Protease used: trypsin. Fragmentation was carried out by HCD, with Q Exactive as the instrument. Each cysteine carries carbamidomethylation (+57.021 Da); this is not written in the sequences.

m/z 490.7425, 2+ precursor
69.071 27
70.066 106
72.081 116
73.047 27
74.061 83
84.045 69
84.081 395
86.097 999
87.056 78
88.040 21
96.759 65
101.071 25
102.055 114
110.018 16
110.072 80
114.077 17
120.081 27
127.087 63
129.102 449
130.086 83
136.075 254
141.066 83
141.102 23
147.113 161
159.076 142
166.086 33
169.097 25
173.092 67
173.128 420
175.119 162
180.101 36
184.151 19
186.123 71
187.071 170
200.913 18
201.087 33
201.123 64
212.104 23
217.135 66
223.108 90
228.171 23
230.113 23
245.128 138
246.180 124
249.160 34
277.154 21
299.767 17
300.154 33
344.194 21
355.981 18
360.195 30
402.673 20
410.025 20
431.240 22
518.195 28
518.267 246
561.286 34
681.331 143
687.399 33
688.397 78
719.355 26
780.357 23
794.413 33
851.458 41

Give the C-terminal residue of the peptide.
It is arginine (R).

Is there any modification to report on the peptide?
No, there is none to report.

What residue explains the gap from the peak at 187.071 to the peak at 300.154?
The step is 113.083; leucine or isoleucine (L/I) has residue mass 113.084 and matches it.

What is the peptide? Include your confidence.
GELYSNAAR
Posterior probability: 0.98
Alternatives: nothing close

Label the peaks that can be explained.
84.045 imm. E-H2O
86.097 imm. L/I
87.056 imm. N
102.055 imm. E
136.075 imm. Y
159.076 a2
175.119 y1
187.071 b2
300.154 b3
431.240 y4
518.267 y5
681.331 y6
794.413 y7